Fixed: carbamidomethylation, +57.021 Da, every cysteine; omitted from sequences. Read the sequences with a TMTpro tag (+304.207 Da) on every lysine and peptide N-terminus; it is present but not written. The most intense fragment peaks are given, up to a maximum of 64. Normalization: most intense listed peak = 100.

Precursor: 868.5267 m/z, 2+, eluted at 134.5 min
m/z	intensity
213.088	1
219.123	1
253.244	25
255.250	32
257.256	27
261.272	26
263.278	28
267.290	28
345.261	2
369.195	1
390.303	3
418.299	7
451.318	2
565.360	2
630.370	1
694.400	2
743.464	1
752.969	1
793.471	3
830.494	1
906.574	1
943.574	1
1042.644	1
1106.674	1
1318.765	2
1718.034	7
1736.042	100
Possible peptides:
#1 LPDLSLVENK (confidence 90%)
Theoretical neutral mass: 1735.0377 Da
Share of listed intensity explained: 42%
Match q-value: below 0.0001
From protein: Protein PRRC2C isoform X2 (Prrc2c, A0A9J7JSD1)
Residues: 2071-2080
Organism: Cricetulus griseus
Stretches of unproven order: P2-D3
Fragment assignments: 1736.04: precursor, 418.30: b1, 793.47: y4, 390.30: a1, 694.40: y3, 565.36: y2, 1318.77: y9, 451.32: y1, 830.49: b5, 943.57: b6, 1106.67: y7, 630.37: b3, 1042.64: b7, 743.46: b4

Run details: The material is from Cricetulus griseus. Conditions of this sample: run type: fraction series; strain: CHO-K1 GS; material: cells; extract: tryptic peptides, high pH reversed-phase fraction; fraction: fraction 3. Digestion was done with trypsin. Recorded on timsTOF Pro.